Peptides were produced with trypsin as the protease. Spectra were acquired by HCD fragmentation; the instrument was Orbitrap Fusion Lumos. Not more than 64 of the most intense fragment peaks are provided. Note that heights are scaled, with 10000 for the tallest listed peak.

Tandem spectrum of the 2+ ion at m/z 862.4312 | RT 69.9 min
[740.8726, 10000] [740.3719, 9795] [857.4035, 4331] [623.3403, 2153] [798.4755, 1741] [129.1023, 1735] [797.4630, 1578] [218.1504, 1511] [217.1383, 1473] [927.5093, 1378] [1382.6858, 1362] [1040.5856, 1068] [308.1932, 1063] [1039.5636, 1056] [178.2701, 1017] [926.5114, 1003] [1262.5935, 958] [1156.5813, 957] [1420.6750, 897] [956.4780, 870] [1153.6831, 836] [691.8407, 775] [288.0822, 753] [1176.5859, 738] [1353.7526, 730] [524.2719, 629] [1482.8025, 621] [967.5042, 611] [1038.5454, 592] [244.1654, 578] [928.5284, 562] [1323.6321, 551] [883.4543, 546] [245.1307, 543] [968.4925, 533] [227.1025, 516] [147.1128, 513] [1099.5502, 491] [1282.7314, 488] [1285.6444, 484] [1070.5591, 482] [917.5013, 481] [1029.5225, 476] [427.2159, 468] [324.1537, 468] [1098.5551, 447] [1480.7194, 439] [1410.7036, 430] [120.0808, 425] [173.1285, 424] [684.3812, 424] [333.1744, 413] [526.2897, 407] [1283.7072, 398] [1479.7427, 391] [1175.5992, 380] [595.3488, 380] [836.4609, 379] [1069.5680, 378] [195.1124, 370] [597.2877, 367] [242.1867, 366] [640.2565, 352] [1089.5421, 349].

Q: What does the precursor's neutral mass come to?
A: 1722.848 Da, i.e. (m/z − 1.00728) × 2.

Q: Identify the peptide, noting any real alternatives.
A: MLPPESLVPYYTDAK
How sure: 99%

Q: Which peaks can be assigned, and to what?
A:
147.1128	y1
218.1504	y2
333.1744	y3
597.2877	y5
857.4035	y7
956.4780	y8
1069.5680	y9
1156.5813	y10
1285.6444	y11
1382.6858	y12
691.8407	y12++
1479.7427	y13
740.3719	y13++
245.1307	b2
129.1023	y1-H2O
217.1383	a2
324.1537	internal-PPE
427.2159	internal-PESL
524.2719	internal-PPESL
526.2897	internal-PESLV
623.3403	internal-PPESLV
740.8726	y13++ 13C

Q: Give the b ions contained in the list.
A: b2.

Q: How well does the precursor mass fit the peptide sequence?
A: The theoretical value, m/z 862.4342, yields a relative error of -3.5 ppm.

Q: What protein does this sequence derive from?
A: Large ribosomal subunit protein uL15m (Mrpl15, Q9CPR5), residues 203 to 217.

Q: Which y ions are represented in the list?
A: y1, y2, y3, y5, y7, y8, y9, y10, y11, y12 and y13.